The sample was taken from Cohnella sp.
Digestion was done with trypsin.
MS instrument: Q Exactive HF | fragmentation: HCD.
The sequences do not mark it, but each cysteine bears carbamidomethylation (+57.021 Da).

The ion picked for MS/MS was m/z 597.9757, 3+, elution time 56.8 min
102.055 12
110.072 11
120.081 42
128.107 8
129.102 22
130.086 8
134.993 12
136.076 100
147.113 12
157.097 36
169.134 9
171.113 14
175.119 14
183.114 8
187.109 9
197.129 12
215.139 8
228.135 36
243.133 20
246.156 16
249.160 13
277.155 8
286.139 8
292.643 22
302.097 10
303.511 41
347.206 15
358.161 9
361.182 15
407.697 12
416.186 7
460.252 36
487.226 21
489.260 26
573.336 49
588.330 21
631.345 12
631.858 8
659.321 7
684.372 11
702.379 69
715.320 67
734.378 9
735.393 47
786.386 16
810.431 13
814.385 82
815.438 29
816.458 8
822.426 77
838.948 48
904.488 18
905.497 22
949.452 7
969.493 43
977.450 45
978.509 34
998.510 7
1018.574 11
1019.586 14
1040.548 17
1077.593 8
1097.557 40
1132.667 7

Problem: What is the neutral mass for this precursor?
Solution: M = (m/z − 1.00728) × 3 = 1790.905 Da.

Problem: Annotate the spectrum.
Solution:
y2 +RA	246.16
y3 +D	361.18
y4 +V	460.25
y5 +L	573.34
y6 +E	702.38
y9 +VYL	1077.59
b4	416.19
b5 +A	487.23
b6^2 +P	292.64
b7 +M	715.32
b7^2	358.16
b8 +V	814.39
b8^2	407.70
b9 +Y	977.45
y6-H2O	684.37
a9	949.45
int LE-CO	215.14
int LE	243.13
int YL-CO	249.16
int YL	277.16
Imm-E	102.06
Imm-Y	136.08

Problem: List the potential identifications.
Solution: RGDSAPMVYLELVDRA - 99%

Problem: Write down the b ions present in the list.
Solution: b4, b5, b6, b7, b8 and b9.

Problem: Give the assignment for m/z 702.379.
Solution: Identity of m/z 702.379: y6 - the last 6 residues (ELVDRA), charge 1+.